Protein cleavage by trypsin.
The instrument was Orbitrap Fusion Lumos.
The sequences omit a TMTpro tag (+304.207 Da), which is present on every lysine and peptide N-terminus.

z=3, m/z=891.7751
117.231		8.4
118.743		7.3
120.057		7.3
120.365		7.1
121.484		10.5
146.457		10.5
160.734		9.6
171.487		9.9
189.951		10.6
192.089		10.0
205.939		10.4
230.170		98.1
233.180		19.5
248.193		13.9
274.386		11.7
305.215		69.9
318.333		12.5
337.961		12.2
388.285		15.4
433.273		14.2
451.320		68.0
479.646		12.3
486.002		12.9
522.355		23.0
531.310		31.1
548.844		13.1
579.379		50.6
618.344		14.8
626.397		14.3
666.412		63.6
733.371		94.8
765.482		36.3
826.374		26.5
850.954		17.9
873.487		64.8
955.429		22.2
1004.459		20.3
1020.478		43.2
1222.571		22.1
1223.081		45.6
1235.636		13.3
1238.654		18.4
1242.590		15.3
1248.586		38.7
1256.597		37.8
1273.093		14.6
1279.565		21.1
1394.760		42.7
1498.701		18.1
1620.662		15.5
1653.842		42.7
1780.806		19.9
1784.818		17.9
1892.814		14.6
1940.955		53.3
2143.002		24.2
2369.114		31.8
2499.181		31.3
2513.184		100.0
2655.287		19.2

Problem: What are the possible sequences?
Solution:
1) PESN(+0.98)SAEGSDRSEEQVSGAK - 0.99

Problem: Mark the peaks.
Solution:
451.320 y1 +K
522.355 y2 +A
579.379 y3 +G
666.412 y4 +S
765.482 y5 +V
1238.654 y9
1394.760 y10 +R
1653.842 y13 +GSD
1940.955 y16 +SAE
2143.002 y18 +SN(+0.98)
531.310 b2 +PE
618.344 b3 +S
733.371 b4 +N(+0.98)
1020.478 b7 +SAE
1279.565 b10 +GSD
826.374 b13²⁺ +RSE
1004.459 b16²⁺ +EQV
305.215 intact tag

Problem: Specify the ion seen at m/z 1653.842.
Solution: The ion at m/z 1653.842 is y13, corresponding to the last 13 residues (GSDRSEEQVSGAK), charge 1+.